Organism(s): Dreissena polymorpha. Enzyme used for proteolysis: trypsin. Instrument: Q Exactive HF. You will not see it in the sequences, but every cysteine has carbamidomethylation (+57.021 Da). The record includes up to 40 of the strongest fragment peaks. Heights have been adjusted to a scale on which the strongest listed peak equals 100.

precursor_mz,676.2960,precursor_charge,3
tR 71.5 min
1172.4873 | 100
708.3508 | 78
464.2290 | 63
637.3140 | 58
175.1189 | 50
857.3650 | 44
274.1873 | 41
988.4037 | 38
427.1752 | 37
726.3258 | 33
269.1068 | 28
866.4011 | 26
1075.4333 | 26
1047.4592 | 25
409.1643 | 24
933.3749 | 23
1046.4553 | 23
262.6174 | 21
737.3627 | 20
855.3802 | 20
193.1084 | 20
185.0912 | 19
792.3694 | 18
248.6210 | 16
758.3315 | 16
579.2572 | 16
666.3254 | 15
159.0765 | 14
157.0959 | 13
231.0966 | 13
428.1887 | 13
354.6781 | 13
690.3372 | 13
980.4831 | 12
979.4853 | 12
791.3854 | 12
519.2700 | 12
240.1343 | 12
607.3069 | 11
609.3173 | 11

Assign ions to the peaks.
157.0959 (int SP-CO), 159.0765 (int AS), 175.1189 (y1), 185.0912 (int SP), 262.6174 (b5 2+), 269.1068 (b2), 354.6781 (b7 2+), 409.1643 (b4-H2O), 427.1752 (b4), 464.2290 (y4), 579.2572 (y5), 609.3173 (a6), 637.3140 (b6), 690.3372 (b7-H2O), 708.3508 (b7), 726.3258 (y6), 791.3854 (b8-CH4SO), 855.3802 (b8), 857.3650 (y7), 988.4037 (y8), 1075.4333 (y9), 1172.4873 (y10)

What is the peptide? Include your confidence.
HMASPLAM[+15.9949]PSMMFDSMAR, 99%

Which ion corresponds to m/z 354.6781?
Ion b7 2+ is the peak at m/z 354.6781: the first 7 residues (HMASPLA), charge 2+.